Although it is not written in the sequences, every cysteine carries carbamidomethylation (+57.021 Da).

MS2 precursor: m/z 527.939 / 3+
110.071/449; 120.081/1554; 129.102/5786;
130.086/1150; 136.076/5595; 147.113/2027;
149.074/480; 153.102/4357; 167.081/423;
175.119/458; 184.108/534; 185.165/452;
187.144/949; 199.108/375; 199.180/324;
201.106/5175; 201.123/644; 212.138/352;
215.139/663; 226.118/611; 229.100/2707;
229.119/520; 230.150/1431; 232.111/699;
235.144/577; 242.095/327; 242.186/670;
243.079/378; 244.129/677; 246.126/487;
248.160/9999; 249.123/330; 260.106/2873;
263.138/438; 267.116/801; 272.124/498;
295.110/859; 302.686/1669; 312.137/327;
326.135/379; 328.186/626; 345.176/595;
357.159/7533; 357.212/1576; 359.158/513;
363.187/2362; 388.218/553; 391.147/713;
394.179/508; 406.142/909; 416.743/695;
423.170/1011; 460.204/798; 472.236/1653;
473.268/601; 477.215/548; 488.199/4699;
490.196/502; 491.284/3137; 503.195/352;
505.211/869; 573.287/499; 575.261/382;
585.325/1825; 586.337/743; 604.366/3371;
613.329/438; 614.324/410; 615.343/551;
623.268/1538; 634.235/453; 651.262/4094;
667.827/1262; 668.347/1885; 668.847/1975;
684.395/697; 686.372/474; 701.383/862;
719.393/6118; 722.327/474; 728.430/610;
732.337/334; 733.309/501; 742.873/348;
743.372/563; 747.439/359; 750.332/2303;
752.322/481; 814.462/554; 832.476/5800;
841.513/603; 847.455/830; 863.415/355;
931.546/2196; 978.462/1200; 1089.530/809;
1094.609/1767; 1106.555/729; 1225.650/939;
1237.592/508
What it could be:
1. PMQMYVLDIKDTK, 0.99
Formula: C70H116N16O21S2; Calculated mass: 1580.7942 Da; Matched intensity: 77%; Cleavages seen: 12 of 12; Source protein: F-box only protein 42 (FBXO42, Q6P3S6); Species: Homo sapiens; Observed mass: 1580.795 Da
Assignments: 248.16 -> y2 | 357.16 -> b3 | 719.39 -> y6 | 832.48 -> y7 | 129.10 -> y1-H2O | 136.08 -> imm. Y | 201.11 -> a2 | 488.20 -> b4 | 651.26 -> b5 | 604.37 -> y5 | 491.28 -> y4 | 260.11 -> internal MQ | 229.10 -> b2 | 363.19 -> y3 | 750.33 -> b6 | 931.55 -> y8 | 147.11 -> y1 | 668.85 -> y11-NH3 2+ | 668.35 -> y11-H2O 2+ | 1094.61 -> y9 | 302.69 -> y5 2+ | 472.24 -> internal DIKD | 357.21 -> internal DIK | 623.27 -> a5 | 230.15 -> y2-H2O | 667.83 -> b11 2+ | 130.09 -> y1-NH3 | 423.17 -> internal QMY | 1225.65 -> y10 | 701.38 -> y6-H2O | 295.11 -> internal MY | 267.12 -> internal MY-CO | 460.20 -> a4 | 391.15 -> internal MQM | 232.11 -> internal MQ-CO | 416.74 -> y7 2+ | 244.13 -> internal KD | 242.19 -> internal IK | 201.12 -> internal LD-CO | 328.19 -> internal VLD | 473.27 -> y4-H2O | 345.18 -> y3-H2O | 235.14 -> internal YV-CO | 743.37 -> y12 2+ iso1 | 814.46 -> y7-H2O | 229.12 -> internal LD | 394.18 -> internal MYV | 733.31 -> b6-NH3 | 634.24 -> b5-NH3 | 263.14 -> internal YV | 613.33 -> y10 2+ | 863.42 -> b7 | 742.87 -> y12 2+

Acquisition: The sample was obtained from Homo sapiens. Proteolysis: trypsin. The fragments were produced by HCD.